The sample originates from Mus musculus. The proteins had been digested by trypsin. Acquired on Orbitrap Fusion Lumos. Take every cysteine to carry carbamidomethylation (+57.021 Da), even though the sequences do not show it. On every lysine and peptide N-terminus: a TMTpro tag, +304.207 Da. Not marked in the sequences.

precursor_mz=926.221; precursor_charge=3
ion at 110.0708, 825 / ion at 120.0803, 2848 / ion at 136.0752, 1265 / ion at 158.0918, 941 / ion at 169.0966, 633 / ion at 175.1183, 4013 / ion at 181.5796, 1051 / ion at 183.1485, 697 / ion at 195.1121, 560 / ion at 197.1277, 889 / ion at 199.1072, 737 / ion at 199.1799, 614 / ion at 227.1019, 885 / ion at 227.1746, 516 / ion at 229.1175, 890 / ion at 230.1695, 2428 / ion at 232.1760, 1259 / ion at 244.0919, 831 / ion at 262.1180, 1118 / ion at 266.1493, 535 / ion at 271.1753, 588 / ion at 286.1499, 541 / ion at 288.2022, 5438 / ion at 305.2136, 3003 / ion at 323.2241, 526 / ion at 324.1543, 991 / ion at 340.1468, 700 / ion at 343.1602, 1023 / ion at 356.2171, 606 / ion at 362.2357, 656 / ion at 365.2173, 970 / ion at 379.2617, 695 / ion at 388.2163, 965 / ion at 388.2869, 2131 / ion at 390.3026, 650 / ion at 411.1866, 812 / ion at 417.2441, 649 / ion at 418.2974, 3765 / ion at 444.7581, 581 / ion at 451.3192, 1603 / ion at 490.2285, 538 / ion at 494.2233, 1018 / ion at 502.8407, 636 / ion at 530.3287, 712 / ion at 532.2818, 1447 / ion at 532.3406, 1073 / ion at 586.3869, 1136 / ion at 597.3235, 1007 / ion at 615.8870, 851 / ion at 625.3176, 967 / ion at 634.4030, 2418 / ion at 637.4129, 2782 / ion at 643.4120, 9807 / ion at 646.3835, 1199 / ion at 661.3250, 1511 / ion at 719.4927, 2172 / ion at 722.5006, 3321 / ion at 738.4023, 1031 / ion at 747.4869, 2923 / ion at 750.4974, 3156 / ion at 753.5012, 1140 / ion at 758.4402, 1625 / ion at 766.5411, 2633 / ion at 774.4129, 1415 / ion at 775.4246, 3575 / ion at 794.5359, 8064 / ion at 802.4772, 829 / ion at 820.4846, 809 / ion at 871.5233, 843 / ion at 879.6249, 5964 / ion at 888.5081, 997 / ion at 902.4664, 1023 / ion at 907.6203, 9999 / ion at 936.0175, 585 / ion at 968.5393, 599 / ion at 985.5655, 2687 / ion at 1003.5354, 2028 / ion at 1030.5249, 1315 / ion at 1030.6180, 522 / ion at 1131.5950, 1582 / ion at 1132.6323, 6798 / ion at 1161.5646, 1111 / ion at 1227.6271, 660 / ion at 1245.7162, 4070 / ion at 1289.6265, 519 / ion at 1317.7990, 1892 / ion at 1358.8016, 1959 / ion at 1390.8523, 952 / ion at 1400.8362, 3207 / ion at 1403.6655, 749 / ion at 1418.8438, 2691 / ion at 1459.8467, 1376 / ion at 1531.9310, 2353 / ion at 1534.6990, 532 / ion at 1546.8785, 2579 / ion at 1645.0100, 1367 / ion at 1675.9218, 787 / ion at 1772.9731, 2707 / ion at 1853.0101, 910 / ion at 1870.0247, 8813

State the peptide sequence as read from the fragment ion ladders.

Neutral precursor mass: 2775.641 Da, from m/z 926.221 at charge 3+.

y series read C-terminus first; origin at water plus a proton (19.018):
y1 175.1183: +156.1005 = R
y2 288.2022: +113.0839 = L/I
y3 417.2441: +129.0419 = E
y4 530.3287: +113.0846 = L/I
y5 643.4120: +113.0833 = L/I
y6 758.4402: +115.0282 = D
y7 871.5233: +113.0831 = L/I
y8 985.5655: +114.0422 = N
y9 1132.6323: +147.0668 = F
y10 1245.7162: +113.0839 = L/I
y11 1358.8016: +113.0854 = L/I
y12 1459.8467: +101.0451 = T
y13 1546.8785: +87.0318 = S
y14 1675.9218: +129.0433 = E
y15 1772.9731: +97.0513 = P
y16 1870.0247: +97.0516 = P
From the last y ion up to MH+: 906.62 = a stretch of undetermined residues

b fragments, read from the N-terminus, starting with one proton (1.007):
b1 362.2357: +361.2284 = G with the terminal +304.21
b2 794.5359: +432.3002 = K(+304.21)
b3 907.6203: +113.0844 = L/I
b(n) 1317.7990: +410.1787 = a stretch of undetermined residues
b(n) 1418.8438: +101.0448 = T
b(n) 1531.9310: +113.0872 = L/I
b(n) 1645.0100: +113.0790 = L/I

Matched to GKIPPESTLIFNIDLLEIR, 2775.640 Da calc. The masses do not tell L from I, so that choice is not read from the ladders.

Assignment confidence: confident
Fragment assignments: 120.0803 -> Imm-F; 158.0918 -> y1-NH3; 175.1183 -> y1; 195.1121 -> PP internal; 199.1072 -> PE-CO internal; 199.1799 -> LI-CO internal; 227.1019 -> PE internal; 227.1746 -> LI internal; 229.1175 -> ID internal; 262.1180 -> FN internal; 271.1753 -> y2-NH3; 288.2022 -> y2; 305.2136 -> whole tag; 324.1543 -> PPE internal; 343.1602 -> NID internal; 356.2171 -> LLE internal; 362.2357 -> b1; 411.1866 -> PPES internal; 417.2441 -> y3; 490.2285 -> FNID internal; 502.8407 -> b4^2; 530.3287 -> y4; 615.8870 -> b6^2; 625.3176 -> PPESTL internal; 643.4120 -> y5; 758.4402 -> y6; 766.5411 -> a2; 794.5359 -> b2; 871.5233 -> y7; 879.6249 -> a3; 907.6203 -> b3; 968.5393 -> y8-NH3; 985.5655 -> y8; 1132.6323 -> y9; 1245.7162 -> y10; 1317.7990 -> b7; 1358.8016 -> y11; 1390.8523 -> a8; 1400.8362 -> b8-H2O; 1418.8438 -> b8; 1459.8467 -> y12; 1531.9310 -> b9; 1546.8785 -> y13; 1645.0100 -> b10; 1675.9218 -> y14; 1772.9731 -> y15; 1853.0101 -> y16-NH3; 1870.0247 -> y16
Looks chimeric with: INNEIDQLMNQMQQIETQQR, 3+, precursor 926.80. Ions: 532.2818 -> y4; 532.3406 -> b2; 646.3835 -> b3; 661.3250 -> y5; 774.4129 -> y6; 775.4246 -> b4; 888.5081 -> b5; 902.4664 -> y7; 1003.5354 -> b6; 1030.5249 -> y8; 1131.5950 -> b7; 1161.5646 -> y9; 1289.6265 -> y10; 1403.6655 -> y11; 1534.6990 -> y12